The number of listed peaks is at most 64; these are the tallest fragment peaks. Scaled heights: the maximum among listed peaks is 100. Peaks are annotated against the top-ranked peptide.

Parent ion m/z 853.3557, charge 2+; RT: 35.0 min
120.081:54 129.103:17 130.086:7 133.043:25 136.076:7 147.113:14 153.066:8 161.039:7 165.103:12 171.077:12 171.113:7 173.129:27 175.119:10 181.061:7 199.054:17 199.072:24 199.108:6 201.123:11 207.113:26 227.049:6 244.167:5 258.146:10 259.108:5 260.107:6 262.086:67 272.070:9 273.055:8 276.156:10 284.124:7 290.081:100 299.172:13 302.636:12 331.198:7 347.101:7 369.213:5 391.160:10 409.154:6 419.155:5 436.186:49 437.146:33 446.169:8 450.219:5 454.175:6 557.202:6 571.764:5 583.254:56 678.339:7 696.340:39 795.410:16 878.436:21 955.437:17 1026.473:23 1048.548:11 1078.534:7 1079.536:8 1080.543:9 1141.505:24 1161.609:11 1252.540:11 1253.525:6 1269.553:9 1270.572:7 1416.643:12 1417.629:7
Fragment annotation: 147.11 = y1, 276.16 = y2, 436.19 = y3, 583.25 = y4, 696.34 = y5, 795.41 = y6, 955.44 = y7, 1026.47 = y8, 1141.51 = y9, 1269.55 = y10, 1416.64 = y11, 290.08 = b2, 437.15 = b3, 129.10 = y1-H2O, 130.09 = y1-NH3, 258.15 = y2-H2O, 419.16 = y3-NH3, 1252.54 = y10-NH3, 272.07 = b2-H2O, 133.04 = a1, 262.09 = a2, 409.15 = a3, 260.11 = int C[Carbamidomethyl]V, 347.10 = int DAC[Carbamidomethyl], 391.16 = int FQD, 446.17 = int DAC[Carbamidomethyl]V, 120.08 = imm. F
Peptide call: C[Carbamidomethyl]EFQDAC[Carbamidomethyl]VLFC[Carbamidomethyl]EK, 99%
Modifications: carbamidomethylation on C1, carbamidomethylation on C7 and carbamidomethylation on C11
Formula: C72H108N18O24S3
Calculated mass: 1704.6946 Da
Error: +1.3 ppm
Cleavages seen: 11 of 12
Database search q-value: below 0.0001
Protein's organism: Echinococcus multilocularis
Precursor neutral mass: 1704.697 Da
Order not shown by the fragments: C1-E2

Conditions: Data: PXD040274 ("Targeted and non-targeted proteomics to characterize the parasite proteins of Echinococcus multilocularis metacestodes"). The specimen is from Echinococcus multilocularis. Sample conditions: material: metacestode vesicle tissue; method: nanoLC C18, Q Exactive, data-dependent label-free. The peptides result from digestion with trypsin. Which fragmentation method? HCD.